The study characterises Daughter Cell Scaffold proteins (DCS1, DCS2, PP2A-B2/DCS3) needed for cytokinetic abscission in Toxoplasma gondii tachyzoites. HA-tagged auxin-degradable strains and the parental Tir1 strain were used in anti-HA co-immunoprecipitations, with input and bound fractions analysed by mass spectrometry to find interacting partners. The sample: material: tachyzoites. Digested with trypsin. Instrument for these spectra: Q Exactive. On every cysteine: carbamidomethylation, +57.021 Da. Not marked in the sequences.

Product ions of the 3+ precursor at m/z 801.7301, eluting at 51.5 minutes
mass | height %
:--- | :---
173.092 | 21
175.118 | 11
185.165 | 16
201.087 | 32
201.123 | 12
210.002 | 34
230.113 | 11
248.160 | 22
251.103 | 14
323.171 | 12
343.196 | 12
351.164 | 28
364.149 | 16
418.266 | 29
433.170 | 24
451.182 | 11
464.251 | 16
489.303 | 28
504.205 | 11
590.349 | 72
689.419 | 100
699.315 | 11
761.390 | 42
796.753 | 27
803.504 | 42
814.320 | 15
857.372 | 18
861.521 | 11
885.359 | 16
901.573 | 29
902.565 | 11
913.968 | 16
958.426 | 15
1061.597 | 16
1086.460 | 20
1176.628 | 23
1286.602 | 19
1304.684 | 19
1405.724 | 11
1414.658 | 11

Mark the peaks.
173.09 a2
201.09 b2
201.12 y4-NH3++
230.11 int(TGA)
248.16 y2
251.10 int(YS)
343.20 int(ALTG)
364.15 b3
418.27 y4
433.17 b4-H2O
451.18 b4
489.30 y5
590.35 y6
689.42 y7
814.32 b7
857.37 a8
885.36 b8
901.57 y9
1061.60 y10
1176.63 y11
1304.68 y13
1405.72 y14

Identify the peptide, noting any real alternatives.
AEYSYEAALTGADCVIVTAGLTK
Confidence in the match: confident

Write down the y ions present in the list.
y2, y4, y5, y6, y7, y9, y10, y11, y13 and y14.